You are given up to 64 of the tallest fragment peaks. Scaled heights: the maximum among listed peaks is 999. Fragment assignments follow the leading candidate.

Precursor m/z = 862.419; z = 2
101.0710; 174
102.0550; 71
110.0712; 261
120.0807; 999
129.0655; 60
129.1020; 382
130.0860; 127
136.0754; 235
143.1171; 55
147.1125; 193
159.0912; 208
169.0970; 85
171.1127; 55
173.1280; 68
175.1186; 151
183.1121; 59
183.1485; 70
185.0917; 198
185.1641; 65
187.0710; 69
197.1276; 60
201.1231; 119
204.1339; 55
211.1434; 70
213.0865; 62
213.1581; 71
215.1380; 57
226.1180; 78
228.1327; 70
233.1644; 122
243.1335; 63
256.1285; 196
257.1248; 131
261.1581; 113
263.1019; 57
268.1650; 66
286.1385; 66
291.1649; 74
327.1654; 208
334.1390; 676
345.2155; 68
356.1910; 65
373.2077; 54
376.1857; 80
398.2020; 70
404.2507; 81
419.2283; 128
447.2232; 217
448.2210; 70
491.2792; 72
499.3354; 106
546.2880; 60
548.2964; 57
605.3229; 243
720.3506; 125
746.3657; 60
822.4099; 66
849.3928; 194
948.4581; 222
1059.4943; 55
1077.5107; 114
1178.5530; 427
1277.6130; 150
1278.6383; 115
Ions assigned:
147.1125 y1 +K
291.1649 y3 +GS
404.2507 y4 +L
491.2792 y5 +S
548.2964 y6 +G
605.3229 y7 +G
720.3506 y8 +N[Deamidated]
849.3928 y9 +E
948.4581 y10 +V
1077.5107 y11 +E
1178.5530 y12 +T
1277.6130 y13 +V
187.0710 b2 +AD
334.1390 b3 +F
447.2232 b4 +L
546.2880 b5 +V
129.1020 y1-H2O
130.0860 y1-NH3
1059.4943 y11-H2O
419.2283 a4
143.1171 LG-CO internal
171.1127 LG internal
173.1280 VT-CO internal
183.1121 VT-H2O internal
185.1641 LV-CO internal
201.1231 VT internal
213.1581 LV internal
233.1644 FL-CO internal
261.1581 FL internal
263.1019 DF internal
376.1857 DFL internal
102.0550 imm(E)
120.0807 imm(F)
Match: ADFLVTEVEN[Deamidated]GGSLGSK [confident]
Formula: C74H118N18O29; Theoretical neutral mass: 1722.8312 Da; Bonds covered: 14 of 16; Taxon: Homo sapiens; Residues whose order the peaks leave open: A1-D2, G15-S16

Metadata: Derived from Homo sapiens. Recorded for this sample: run type: fraction series; strain: MHCC97H; material: cells; health: hepatocellular carcinoma; method: Q Exactive, data-dependent LC-MS/MS. Peptides were fragmented with HCD.